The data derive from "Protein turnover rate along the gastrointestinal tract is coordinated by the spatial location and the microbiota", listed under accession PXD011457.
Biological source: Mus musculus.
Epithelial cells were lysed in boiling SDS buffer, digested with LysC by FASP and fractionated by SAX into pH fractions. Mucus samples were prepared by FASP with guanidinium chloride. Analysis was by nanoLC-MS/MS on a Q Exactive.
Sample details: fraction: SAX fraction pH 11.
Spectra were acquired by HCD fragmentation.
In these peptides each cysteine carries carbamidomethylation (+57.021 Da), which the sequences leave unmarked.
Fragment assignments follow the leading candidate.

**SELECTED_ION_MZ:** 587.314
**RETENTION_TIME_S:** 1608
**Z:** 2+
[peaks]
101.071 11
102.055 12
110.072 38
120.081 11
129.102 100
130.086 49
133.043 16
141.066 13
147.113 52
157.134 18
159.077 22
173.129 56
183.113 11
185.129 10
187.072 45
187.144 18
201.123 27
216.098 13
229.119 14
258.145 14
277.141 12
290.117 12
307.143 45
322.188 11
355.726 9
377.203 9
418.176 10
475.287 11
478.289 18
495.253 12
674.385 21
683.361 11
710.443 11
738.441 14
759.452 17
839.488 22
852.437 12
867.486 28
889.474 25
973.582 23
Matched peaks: 147.113 = y1; 307.143 = y2; 852.437 = y6; 495.253 = y7^2; 185.129 = b2; 322.188 = b3; 478.289 = b4; 738.441 = b6; 867.486 = b7; 129.102 = y1-18; 130.086 = y1-17; 290.117 = y2-17; 418.176 = y3-18; 157.134 = a2; 710.443 = a6; 839.488 = a7; 102.055 = imm(E); 110.072 = imm(H); 120.081 = imm(F); 133.043 = imm(C(cam))
Proposed sequence: LAHRLFECK (0.99)
Chemical formula: C52H84N16O13S; Calculated mass: 1172.6124 Da; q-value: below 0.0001; From protein: Glutathione reductase, mitochondrial (Gsr, P47791); Species: Mus musculus; Measured neutral mass: 1172.613 Da